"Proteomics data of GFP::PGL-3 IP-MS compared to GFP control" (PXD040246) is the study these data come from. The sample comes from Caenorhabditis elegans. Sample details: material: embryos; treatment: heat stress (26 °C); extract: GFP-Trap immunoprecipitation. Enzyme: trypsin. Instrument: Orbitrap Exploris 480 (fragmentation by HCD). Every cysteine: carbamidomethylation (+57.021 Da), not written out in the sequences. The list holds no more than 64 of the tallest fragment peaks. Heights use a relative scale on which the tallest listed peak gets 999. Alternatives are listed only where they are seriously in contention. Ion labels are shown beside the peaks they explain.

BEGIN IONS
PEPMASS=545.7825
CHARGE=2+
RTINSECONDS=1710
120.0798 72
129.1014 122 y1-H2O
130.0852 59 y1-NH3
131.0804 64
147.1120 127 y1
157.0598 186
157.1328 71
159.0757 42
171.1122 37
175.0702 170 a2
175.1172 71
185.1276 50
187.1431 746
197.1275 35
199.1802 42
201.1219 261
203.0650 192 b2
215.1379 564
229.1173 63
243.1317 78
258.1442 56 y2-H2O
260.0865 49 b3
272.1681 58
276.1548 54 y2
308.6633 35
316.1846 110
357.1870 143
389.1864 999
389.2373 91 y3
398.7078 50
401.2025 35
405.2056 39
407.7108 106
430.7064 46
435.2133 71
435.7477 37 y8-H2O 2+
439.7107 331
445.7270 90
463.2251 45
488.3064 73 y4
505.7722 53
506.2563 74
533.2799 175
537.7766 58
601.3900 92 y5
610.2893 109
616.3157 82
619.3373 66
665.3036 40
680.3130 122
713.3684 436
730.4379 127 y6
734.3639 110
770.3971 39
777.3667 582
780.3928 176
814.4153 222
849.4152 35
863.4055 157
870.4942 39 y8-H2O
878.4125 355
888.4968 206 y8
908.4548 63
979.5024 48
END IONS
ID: SDGTELVLEK
Est. probability: 0.99
Not ruled out: -
Modified residues: none; Molecular formula: C46H79N11O19; Precursor mass error: -4.5 ppm; Explained intensity: 17%; Protein: Piwi-like protein (sago-1, A0A0T7CIX3); Protein's organism: Caenorhabditis elegans